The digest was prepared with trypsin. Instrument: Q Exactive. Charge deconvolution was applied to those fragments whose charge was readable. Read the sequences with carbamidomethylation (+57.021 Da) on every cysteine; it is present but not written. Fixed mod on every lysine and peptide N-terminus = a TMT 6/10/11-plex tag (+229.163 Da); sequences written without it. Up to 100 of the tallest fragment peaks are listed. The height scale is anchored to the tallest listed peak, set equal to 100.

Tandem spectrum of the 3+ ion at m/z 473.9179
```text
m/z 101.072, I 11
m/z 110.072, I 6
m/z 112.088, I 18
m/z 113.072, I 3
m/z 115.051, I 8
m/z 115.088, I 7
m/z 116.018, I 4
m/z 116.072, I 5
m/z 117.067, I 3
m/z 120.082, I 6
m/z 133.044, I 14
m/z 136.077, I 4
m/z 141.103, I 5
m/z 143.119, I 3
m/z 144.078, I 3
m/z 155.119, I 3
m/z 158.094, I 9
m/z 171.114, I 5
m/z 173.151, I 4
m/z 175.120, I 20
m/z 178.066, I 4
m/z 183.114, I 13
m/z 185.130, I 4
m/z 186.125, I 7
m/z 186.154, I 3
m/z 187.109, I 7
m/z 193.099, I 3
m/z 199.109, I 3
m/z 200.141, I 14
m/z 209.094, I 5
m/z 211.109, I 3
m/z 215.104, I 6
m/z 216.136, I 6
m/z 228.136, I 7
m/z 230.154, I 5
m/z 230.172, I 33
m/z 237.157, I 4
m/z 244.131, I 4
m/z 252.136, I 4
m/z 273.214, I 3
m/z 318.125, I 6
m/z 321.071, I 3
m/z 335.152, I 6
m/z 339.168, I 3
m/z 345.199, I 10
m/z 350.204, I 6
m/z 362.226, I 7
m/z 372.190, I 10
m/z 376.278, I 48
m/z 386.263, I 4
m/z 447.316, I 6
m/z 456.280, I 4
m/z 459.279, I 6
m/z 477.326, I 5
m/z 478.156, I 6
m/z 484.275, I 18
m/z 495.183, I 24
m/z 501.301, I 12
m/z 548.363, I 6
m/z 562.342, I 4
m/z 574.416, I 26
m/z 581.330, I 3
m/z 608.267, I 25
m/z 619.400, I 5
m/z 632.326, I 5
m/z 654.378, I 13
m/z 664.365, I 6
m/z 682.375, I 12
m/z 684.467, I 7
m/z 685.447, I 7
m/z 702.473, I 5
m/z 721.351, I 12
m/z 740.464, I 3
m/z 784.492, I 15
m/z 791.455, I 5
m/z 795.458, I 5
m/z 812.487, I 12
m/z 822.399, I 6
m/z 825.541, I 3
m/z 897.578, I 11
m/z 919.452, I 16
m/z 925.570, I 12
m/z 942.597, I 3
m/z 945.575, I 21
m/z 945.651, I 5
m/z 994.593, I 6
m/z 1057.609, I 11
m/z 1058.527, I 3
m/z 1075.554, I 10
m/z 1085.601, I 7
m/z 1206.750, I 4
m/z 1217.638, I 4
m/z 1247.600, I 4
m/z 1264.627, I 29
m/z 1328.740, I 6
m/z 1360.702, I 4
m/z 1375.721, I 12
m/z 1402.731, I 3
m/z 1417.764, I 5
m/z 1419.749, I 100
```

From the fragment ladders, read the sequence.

Precursor neutral mass is 1418.732 Da (m/z 473.9179, charge state 3+).

y series, C-terminal end first, starting from the mass of water plus a proton (19.018):
y1 175.120: +156.102 = R
y2 335.152: +160.032 = C(+57.02)
y3 495.183: +160.031 = C(+57.02)
y4 608.267: +113.084 = L/I
y5 721.351: +113.084 = L/I
y6 822.399: +101.048 = T
y7 919.452: +97.053 = P
y8 1075.554: +156.102 = R
Last y -> MH+ (whole peptide): 344.19 = D with the terminal +229.16

We read the b series from the N-terminus, starting from a proton (1.007):
b1 345.199: +344.192 = D with the terminal +229.16
b2 501.301: +156.102 = R
b? 812.487: +311.186 = an open gap
b? 925.570: +113.083 = L/I
b? 1085.601: +160.031 = C(+57.02)
Going from the last b ion to the whole peptide (MH+ minus water): 316.13 = a gap that may be C(+57.02) + R (this step gives no order)

The spectrum matches DRPTLICCR, whose calculated mass is 1418.733 Da. The ladders do not distinguish L from I.

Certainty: 0.99
Peak identities:
- y1, 175.12
- y2, 335.15
- y3, 495.18
- y4, 608.27
- y5, 721.35
- y6, 822.40
- y7, 919.45
- y8, 1075.55
- b1, 345.20
- b2, 501.30
- b4++, 350.20
- b5, 812.49
- b6, 925.57
- b7, 1085.60
- y1-NH3, 158.09
- y2-NH3, 318.13
- y3-NH3, 478.16
- y8-NH3, 1058.53
- b2-NH3, 484.28
- b3-NH3, 581.33
- b4-NH3, 682.38
- b5-NH3, 795.46
- a5, 784.49
- a6, 897.58
- a7, 1057.61
- prec, 1419.75
- imm. R-NH3, 112.09
- imm. C(cam), 133.04
- intact tag, 230.17